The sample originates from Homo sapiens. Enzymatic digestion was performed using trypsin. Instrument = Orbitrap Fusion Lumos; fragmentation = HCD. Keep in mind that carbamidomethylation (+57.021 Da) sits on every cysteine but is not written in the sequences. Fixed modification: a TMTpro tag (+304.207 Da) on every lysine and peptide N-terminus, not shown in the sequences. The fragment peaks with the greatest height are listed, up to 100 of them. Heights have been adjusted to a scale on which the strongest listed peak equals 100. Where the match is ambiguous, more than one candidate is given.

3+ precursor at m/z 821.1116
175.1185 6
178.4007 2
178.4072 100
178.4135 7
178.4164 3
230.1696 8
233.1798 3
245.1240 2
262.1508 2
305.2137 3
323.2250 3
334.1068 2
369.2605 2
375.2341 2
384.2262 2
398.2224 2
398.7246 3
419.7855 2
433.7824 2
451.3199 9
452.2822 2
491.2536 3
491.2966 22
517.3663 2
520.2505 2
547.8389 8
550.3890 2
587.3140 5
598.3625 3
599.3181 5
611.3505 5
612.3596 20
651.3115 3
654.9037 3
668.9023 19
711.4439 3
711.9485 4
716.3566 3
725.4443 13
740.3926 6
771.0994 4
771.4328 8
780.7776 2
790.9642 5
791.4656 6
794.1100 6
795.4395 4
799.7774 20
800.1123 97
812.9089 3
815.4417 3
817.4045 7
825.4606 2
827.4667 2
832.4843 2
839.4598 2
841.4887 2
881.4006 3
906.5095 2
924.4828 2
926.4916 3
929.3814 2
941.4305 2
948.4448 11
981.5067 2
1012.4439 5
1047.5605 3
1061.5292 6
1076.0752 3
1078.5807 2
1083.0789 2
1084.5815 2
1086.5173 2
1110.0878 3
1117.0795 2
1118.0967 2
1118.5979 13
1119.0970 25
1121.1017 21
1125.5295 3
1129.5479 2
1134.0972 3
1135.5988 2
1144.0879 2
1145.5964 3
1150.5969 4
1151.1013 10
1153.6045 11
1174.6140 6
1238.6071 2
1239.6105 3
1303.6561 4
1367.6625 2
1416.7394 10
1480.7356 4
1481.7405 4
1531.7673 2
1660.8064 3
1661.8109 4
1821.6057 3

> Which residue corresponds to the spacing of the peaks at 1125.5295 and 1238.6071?
Here the gap is 113.0776, a match for leucine or isoleucine (L/I) with its residue mass of 113.0841.

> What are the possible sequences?
KEDLELIMTEM[+15.9949]EISR
Assignment confidence: 99%
Not ruled out: none found

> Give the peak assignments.
175.1185 (y1+), 245.1240 (y2-NH3+), 262.1508 (y2+), 305.2137 (intact tag), 369.2605 (b1++), 375.2341 (y3+), 433.7824 (b2++), 491.2966 (b3++), 547.8389 (b4++), 587.3140 (y5-CH4SO+), 612.3596 (b5++), 651.3115 (y5+), 668.9023 (b6++), 716.3566 (y6-CH4SO+), 725.4443 (b7++), 790.9642 (b8++), 791.4656 (b8++ iso1), 799.7774 (p-CH4SO+++), 815.4417 (p-NH3+++), 817.4045 (y7-CH4SO+), 832.4843 (b9-H2O++), 841.4887 (b9++), 881.4006 (y7+), 948.4448 (y8-CH4SO+), 1012.4439 (y8+), 1061.5292 (y9-CH4SO+), 1125.5295 (y9+), 1135.5988 (b14-NH3++), 1174.6140 (y10-CH4SO+), 1238.6071 (y10+), 1239.6105 (y10+ iso1), 1303.6561 (y11-CH4SO+), 1367.6625 (y11+), 1416.7394 (y12-CH4SO+), 1480.7356 (y12+), 1481.7405 (y12+ iso1), 1531.7673 (y13-CH4SO+), 1660.8064 (y14-CH4SO+), 1661.8109 (y14-CH4SO+ iso1)
Probably co-isolated: FM[+15.9949]PVEGM[+15.9949]VFCSVECK, charge 3, m/z 820.74; its peaks: 451.3199 (y1+), 599.3181 (b2+), 611.3505 (y2+), 740.3926 (y3+), 795.4395 (b4+), 839.4598 (y4+), 924.4828 (b5+), 926.4916 (y5+), 981.5067 (b6+), 1086.5173 (y6+)